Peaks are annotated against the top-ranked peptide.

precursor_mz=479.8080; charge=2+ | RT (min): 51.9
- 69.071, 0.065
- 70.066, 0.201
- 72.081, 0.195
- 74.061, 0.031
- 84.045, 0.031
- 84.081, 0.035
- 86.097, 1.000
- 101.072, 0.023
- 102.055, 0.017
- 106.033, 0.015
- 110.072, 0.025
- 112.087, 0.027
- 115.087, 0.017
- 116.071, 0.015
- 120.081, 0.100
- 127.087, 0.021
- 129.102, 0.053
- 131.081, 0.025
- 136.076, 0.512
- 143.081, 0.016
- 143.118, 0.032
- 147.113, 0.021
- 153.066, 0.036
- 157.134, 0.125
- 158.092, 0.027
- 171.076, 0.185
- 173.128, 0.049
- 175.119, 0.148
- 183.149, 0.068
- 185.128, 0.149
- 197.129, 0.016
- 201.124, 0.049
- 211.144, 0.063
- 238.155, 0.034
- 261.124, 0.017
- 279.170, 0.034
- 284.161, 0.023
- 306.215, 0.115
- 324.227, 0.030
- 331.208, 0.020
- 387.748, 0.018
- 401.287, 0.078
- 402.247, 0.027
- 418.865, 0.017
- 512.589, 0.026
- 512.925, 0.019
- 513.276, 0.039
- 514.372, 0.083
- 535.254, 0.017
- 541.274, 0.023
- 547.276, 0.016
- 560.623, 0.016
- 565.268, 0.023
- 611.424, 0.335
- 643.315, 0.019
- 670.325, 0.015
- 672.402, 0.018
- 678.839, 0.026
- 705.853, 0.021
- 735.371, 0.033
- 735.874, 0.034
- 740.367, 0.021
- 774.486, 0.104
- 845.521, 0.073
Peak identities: imm(P) 70.066; imm(L/I) 86.097; imm(R-NH3) 112.087; imm(Y) 136.076; a2 157.134; y1-NH3 158.092; y1 175.119; int. PI-CO 183.149; b2 185.128; int. PI 211.144; int. YP 261.124; y5++ 306.215; int. PII 324.227; y6++ 387.748; y3 401.287; y4 514.372; y5 611.424; y6 774.486; y7 845.521
Best match: IAYPIILR
Probability: 99%
Matched intensity: 67%; Backbone bonds with an ion: 6 of 7; Source protein: Uncharacterized protein (PTTT1_LOCUS26118, A0A8J9X326); Taxon: Phaeodactylum tricornutum; Measured neutral mass: 957.601 Da; Residues whose order the peaks leave open: none

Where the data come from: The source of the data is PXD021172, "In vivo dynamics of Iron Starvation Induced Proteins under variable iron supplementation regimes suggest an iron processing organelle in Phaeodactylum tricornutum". This sample is of Phaeodactylum tricornutum origin. Digest: trypsin. The instrument in this experiment was Q Exactive Plus.